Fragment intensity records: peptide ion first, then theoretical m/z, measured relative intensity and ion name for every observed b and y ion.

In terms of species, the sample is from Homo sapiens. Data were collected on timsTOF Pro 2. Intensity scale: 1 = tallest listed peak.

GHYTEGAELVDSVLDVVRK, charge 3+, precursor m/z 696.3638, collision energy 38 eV
[
195.088(0.036) "b2";
303.214(0.083) "y2";
308.692(0.076) "y5++";
358.151(0.189) "b3";
358.654(0.039) "b7++";
365.235(0.048) "y6++";
402.282(0.069) "y3";
414.769(0.041) "y7++";
423.175(0.116) "b8++";
458.285(0.031) "y8++";
459.199(0.074) "b4";
479.717(0.179) "b9++";
501.351(0.263) "y4";
515.798(0.119) "y9++";
529.251(0.110) "b10++";
565.332(0.124) "y10++";
586.765(0.004) "b11++";
588.241(0.183) "b5";
616.378(0.170) "y5";
621.874(0.020) "y11++";
630.281(0.099) "b12++";
645.263(0.213) "b6";
679.815(0.018) "b13++";
686.396(0.035) "y12++";
716.300(0.398) "b7";
721.914(0.035) "y13++";
729.462(0.105) "y6";
736.357(0.037) "b14++";
750.425(0.081) "y14++";
793.870(0.048) "b15++";
814.946(0.128) "y15++";
828.530(0.313) "y7";
843.404(0.022) "b16++";
845.342(1.000) "b8";
865.470(0.176) "y16++";
915.562(0.337) "y8";
947.002(0.178) "y17++";
958.427(0.750) "b9";
970.989(0.032) "b18++";
1030.589(0.620) "y9";
1057.495(0.046) "b10";
1129.658(0.250) "y10";
1172.522(0.020) "b11";
1242.742(0.049) "y11";
1259.554(0.086) "b12";
1358.622(0.026) "b13";
1371.784(0.019) "y12";
1499.843(0.030) "y14"
]

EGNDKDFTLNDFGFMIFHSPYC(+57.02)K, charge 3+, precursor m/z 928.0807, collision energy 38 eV
[
470.207(0.541) "y3";
567.260(0.347) "y4";
654.292(0.359) "y5";
659.263(0.347) "b6";
665.310(1.000) "y10++";
693.820(0.288) "y11++";
767.354(0.477) "y12++";
791.350(0.429) "y6";
806.332(0.259) "b7";
824.868(0.376) "y13++";
881.889(0.512) "y14++";
907.379(0.300) "b8";
938.419(0.053) "y7";
938.431(0.271) "y15++";
1051.503(0.323) "y8";
1062.490(0.371) "y17++";
1064.975(0.265) "b18++";
1108.491(0.288) "b19++";
1120.003(0.371) "y18++";
1134.506(0.053) "b10";
1249.533(0.388) "b11";
1329.612(0.347) "y10"
]

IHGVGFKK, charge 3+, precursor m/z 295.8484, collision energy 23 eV
[
275.208(0.870) "y2";
308.172(1.000) "b3";
422.276(0.500) "y3";
479.298(0.900) "y4";
635.388(0.510) "y6"
]

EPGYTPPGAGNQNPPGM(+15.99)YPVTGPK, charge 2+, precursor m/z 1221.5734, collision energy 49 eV
[
548.235(0.921) "b5";
761.419(0.250) "y7";
870.399(0.276) "b9";
1159.582(1.000) "y11";
1283.565(0.605) "b13"
]

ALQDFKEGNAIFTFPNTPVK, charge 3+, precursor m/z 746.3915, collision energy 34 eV
[
313.187(0.377) "b3";
343.234(0.246) "y3";
401.727(0.421) "y7++";
428.214(0.298) "b4";
444.282(0.278) "y4";
502.246(0.488) "b9++";
525.785(0.413) "y9++";
537.764(0.468) "b10++";
575.282(0.282) "b5";
582.327(0.036) "y10++";
594.306(0.580) "b11++";
655.377(1.000) "y6";
703.377(0.480) "b6";
718.364(0.421) "b13++";
791.899(0.099) "b14++";
802.446(0.793) "y7";
903.493(0.889) "y8";
905.480(0.512) "y16++";
962.994(0.234) "y17++";
1003.484(0.254) "b9";
1027.023(0.274) "y18++";
1050.562(0.905) "y9";
1074.521(0.619) "b10";
1163.646(0.226) "y10";
1187.605(0.357) "b11";
1234.683(0.143) "y11"
]

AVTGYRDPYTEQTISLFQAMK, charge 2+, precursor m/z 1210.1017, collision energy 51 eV
[
624.317(1.000) "y5";
648.346(0.706) "b6";
737.401(0.363) "y6";
763.373(0.373) "b7";
824.433(0.500) "y7";
1124.537(0.284) "b10"
]